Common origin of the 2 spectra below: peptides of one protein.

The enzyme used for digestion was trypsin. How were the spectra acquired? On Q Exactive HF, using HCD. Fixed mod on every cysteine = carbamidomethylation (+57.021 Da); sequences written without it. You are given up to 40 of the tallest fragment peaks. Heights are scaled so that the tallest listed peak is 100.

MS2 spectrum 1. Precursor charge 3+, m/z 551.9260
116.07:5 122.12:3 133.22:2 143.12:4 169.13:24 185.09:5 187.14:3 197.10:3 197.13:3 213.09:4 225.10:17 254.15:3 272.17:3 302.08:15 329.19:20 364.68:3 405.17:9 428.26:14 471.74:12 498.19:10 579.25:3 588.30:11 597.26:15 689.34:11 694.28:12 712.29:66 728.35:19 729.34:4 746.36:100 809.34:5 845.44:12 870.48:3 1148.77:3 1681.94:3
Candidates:
1. SHTDGVDPVGTCVGPR [99%]
Explained peaks: 746.36 -> y7; 712.29 -> b7; 169.13 -> int. PV-CO; 329.19 -> y3; 728.35 -> y7-H2O; 225.10 -> b2; 597.26 -> b6; 428.26 -> y4; 694.28 -> b7-H2O; 845.44 -> y8; 471.74 -> y9^2; 588.30 -> y5; 689.34 -> y6; 498.19 -> b5; 405.17 -> b8^2; 809.34 -> b8; 185.09 -> int. DP-CO; 729.34 -> y7-NH3; 213.09 -> int. DP; 197.13 -> int. PV; 272.17 -> y2; 579.25 -> b6-H2O; 254.15 -> int. PVG; 364.68 -> y7-H2O^2; 197.10 -> a2

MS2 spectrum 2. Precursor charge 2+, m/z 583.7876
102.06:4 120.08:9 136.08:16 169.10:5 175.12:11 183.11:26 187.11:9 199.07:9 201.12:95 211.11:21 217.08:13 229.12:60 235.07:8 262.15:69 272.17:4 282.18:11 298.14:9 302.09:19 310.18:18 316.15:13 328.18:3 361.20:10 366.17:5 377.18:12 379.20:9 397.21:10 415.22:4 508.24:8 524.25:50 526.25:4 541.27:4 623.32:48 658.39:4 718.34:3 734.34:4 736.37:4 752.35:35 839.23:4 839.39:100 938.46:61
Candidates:
1. EVVSEVFDSR [99%]
Explained peaks: 839.39 -> y7; 201.12 -> a2; 262.15 -> y2; 938.46 -> y8; 229.12 -> b2; 524.25 -> y4; 623.32 -> y5; 752.35 -> y6; 211.11 -> b2-H2O; 310.18 -> b3-H2O; 316.15 -> int. VSE; 217.08 -> int. SE; 377.18 -> y3; 175.12 -> y1; 397.21 -> b4-H2O; 199.07 -> int. SE-H2O; 187.11 -> int. VS; 120.08 -> imm F; 298.14 -> int. VSE-H2O; 169.10 -> int. VS-H2O; 526.25 -> b5-H2O; 102.06 -> a1; 415.22 -> b4; 328.18 -> b3

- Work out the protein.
  Transcription termination/antitermination protein NusA (nusA, A0A3Q8CSX9, Liquorilactobacillus hordei).

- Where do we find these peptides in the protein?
  EVVSEVFDSR (63-72), SHTDGVDPVGTCVGPR (239-254).

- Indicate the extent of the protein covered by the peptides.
  Of 361 residues, they cover 26 (7%).